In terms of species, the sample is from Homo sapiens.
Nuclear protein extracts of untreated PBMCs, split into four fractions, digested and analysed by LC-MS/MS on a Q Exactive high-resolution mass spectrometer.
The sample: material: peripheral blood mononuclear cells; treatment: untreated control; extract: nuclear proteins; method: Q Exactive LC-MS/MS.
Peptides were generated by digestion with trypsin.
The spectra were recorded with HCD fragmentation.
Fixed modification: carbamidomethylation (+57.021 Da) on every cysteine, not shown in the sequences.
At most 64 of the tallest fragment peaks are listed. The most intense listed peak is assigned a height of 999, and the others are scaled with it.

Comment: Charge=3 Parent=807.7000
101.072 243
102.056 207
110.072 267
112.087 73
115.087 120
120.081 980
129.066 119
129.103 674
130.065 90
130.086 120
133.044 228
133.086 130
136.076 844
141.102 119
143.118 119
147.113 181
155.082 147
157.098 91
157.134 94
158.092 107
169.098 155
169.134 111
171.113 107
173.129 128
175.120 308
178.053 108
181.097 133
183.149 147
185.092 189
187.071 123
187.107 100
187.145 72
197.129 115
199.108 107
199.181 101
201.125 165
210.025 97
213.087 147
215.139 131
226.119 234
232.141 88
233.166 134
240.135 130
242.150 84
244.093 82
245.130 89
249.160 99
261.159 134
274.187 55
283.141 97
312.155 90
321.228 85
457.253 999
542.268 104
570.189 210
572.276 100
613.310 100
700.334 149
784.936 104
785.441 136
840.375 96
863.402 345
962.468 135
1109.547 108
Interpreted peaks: 101.072 Imm-Q, 112.087 Imm-R-NH3, 120.081 Imm-F, 133.044 Imm-C(cam), 136.076 Imm-Y, 158.092 y1-NH3, 175.120 y1, 232.141 y2, 233.166 a2, 261.159 b2, 283.141 int PQG, 457.253 y4, 572.276 y5, 700.334 y6, 840.375 b7, 863.402 y7, 962.468 y8, 1109.547 y9
Proposed peptide: FLYGCQAPTICFVYQDPQGR isolated at M+1
ID confidence: moderate
Runners-up: FLYGCQ(+0.98)APTICFVYQDPQGR, very low
Deamidation and a 13C precursor both add about 1 Da.
Taxon: Homo sapiens | Observed mass: 2420.078 Da (M+1 peak)